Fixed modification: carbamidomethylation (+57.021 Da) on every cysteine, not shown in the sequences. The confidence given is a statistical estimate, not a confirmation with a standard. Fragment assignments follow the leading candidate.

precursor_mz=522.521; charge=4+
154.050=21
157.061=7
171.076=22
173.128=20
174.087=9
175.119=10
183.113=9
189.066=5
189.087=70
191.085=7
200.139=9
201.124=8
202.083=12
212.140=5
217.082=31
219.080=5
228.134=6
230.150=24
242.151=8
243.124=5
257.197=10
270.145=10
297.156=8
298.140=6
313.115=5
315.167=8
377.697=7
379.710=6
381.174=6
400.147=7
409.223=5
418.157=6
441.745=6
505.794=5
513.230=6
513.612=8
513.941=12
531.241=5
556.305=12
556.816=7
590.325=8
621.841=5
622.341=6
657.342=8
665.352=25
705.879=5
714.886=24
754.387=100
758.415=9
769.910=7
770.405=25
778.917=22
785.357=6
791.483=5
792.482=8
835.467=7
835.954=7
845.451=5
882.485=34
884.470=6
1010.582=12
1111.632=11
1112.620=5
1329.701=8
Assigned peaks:
SI-CO internal 173.128
NS-CO internal 174.087
y1 175.119
SI-H2O internal 183.113
a2 189.087
SM-CO internal 191.085
QV-CO internal 200.139
SI internal 201.124
NS internal 202.083
TK-H2O internal 212.140
b2 217.082
SM internal 219.080
QV internal 228.134
TK internal 230.150
IQ internal 242.151
KK internal 257.197
NSI-H2O internal 297.156
b3-H2O 313.115
NSI internal 315.167
y6^2 377.697
b4-H2O 400.147
y3 409.223
b4 418.157
y7^2 441.745
y8^2 505.794
b5-H2O 513.230
b5 531.241
y10^2 621.841
y10^2 iso1 622.341
y5 657.342
y11^2 665.352
y12-H2O^2 705.879
y12^2 714.886
y6 754.387
y13-H2O^2 769.910
y13-NH3^2 770.405
y13^2 778.917
y14^2 835.467
y7 882.485
y8 1010.582
y9 1111.632
y11 1329.701
Sequences that fit:
1. SENSIQVSMTKKPTFYAR | almost certain, 99%
Elemental formula: C91H147N25O29S
Theoretical neutral mass: 2086.0517 Da
Matched intensity: 77%
Precursor neutral mass: 2086.055 Da
Stretches of unproven order: S1-E2, N3-S4, T14-F15, Y16-A17

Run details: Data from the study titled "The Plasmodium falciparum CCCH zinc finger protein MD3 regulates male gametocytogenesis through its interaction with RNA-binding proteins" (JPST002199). Conditions of this sample: organism: Plasmodium falciparum. Peptides were produced with trypsin as the protease. Fragmentation mode: HCD.